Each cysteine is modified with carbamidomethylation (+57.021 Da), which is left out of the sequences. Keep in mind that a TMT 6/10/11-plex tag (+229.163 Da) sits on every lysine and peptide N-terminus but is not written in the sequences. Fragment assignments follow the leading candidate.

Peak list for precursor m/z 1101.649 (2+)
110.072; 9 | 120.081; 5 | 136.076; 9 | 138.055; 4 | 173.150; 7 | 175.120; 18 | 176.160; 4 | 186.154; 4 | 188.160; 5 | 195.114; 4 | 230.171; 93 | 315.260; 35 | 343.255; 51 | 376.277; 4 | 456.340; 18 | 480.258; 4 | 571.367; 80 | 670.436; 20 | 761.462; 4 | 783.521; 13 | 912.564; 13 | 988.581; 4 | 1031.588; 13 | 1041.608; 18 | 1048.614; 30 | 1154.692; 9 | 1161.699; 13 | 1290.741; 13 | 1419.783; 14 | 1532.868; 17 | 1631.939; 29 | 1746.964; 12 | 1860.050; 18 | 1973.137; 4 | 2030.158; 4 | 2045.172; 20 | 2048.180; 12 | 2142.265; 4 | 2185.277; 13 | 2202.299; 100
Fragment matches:
- Y immonium, 136.076
- y1+, 175.120
- tag ion, 230.171
- a1+, 315.260
- b1+, 343.255
- b2+, 456.340
- y4+, 480.258
- b3+, 571.367
- b4+, 670.436
- b5+, 783.521
- b6+, 912.564
- y7-NH3+, 1031.588
- b7+, 1041.608
- y7+, 1048.614
- b8+, 1154.692
- y8+, 1161.699
- y9+, 1290.741
- y10+, 1419.783
- y11+, 1532.868
- y12+, 1631.939
- y13+, 1746.964
- y14+, 1860.050
- parent+, 2202.299
Possible identities:
* ILDVLEEIPKNAAYR, 99%
Modifications: only the fixed ones; Explained intensity: 85%; Cleavages seen: 10 of 14; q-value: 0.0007; Protein: NADH dehydrogenase [ubiquinone] 1 alpha subcomplex subunit 5 (NDUFA5, Q16718); Residues: 31-45; Observed mass: 2201.283 Da

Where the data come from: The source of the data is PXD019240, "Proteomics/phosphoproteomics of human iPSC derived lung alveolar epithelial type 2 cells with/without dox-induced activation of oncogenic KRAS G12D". Organism(s): Homo sapiens. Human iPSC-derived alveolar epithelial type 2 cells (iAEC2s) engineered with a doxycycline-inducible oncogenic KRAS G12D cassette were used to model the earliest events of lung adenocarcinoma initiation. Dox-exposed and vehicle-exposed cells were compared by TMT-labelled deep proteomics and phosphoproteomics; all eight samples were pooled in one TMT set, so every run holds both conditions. Sample details: strain: iPSC line with NKX2-1 GFP and SFTPC tdTomato reporters; material: iPSC-derived alveolar epithelial type 2 cells; genotype: doxycycline-inducible KRAS G12D in AAVS1; extract: whole proteome; tmt mix: doxycycline vs vehicle. The proteins were cleaved with trypsin. Instrument used: Q Exactive HF-X. Fragment peaks have been charge-reduced to 1+ wherever their charge could be determined.